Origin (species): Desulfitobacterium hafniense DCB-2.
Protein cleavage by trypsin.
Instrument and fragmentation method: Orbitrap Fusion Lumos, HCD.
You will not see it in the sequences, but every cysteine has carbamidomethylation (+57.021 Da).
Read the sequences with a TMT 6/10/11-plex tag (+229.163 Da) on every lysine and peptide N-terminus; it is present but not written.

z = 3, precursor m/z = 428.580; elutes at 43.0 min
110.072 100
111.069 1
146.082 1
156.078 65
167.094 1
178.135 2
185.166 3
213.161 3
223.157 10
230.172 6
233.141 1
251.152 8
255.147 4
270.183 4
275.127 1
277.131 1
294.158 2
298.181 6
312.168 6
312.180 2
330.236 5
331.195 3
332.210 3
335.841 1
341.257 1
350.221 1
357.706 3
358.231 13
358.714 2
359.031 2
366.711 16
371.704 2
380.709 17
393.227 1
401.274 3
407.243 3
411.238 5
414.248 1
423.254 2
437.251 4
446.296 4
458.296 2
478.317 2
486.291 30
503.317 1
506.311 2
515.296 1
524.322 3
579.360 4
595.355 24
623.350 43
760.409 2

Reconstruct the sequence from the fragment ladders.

With a charge of 3+, the precursor at m/z 428.580 amounts to 1282.718 Da as a neutral molecule.

Reading the y ions from the C-terminus, with water plus a proton (19.018) as the start:
y1 156.078: +137.060 = H
y2 255.147: +99.069 = V
y3 312.168: +57.021 = G
y4 411.238: +99.070 = V
y5 524.322: +113.084 = L/I
Mass difference, last y ion to MH+: 759.40 = an unresolved gap

b ladder, starting at 1.007 for a proton, read from the N-terminus:
b1 358.231: +357.224 = Q with the terminal +229.16
b? 486.291: +128.060 = a gap consistent with Q, or A + G
b? 623.350: +137.059 = H
b? 760.409: +137.059 = H

What the steps support is Q[gap 128.060]HHLVGVH; they leave the rest open. L is written for L/I.

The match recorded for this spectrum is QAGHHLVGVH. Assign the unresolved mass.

AG weighs 128.059, for the gap of 128.060.
Peptide mass: 1282.710 Da (calculated).

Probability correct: 99%
Marked peaks: 110.072 (imm H) | 156.078 (y1) | 623.350 (b4) | 486.291 (b3) | 595.355 (a4) | 380.709 (b5^2+) | 358.231 (b1) | 223.157 (int HL-28) | 251.152 (int HL) | 230.172 (intact tag) | 312.168 (y3) | 411.238 (y4) | 330.236 (a1) | 270.183 (int LVG) | 255.147 (y2) | 437.251 (b6^2+) | 213.161 (int LV) | 407.243 (int HLVG) | 401.274 (a2) | 331.195 (y6^2+) | 524.322 (y5) | 185.166 (int LV-28) | 371.704 (b5-18^2+) | 458.296 (a3) | 312.180 (b4^2+) | 760.409 (b5) | 294.158 (y3-18) | 350.221 (int HLV) | 393.227 (y4-18) | 515.296 (b8^2+) | 275.127 (int HH)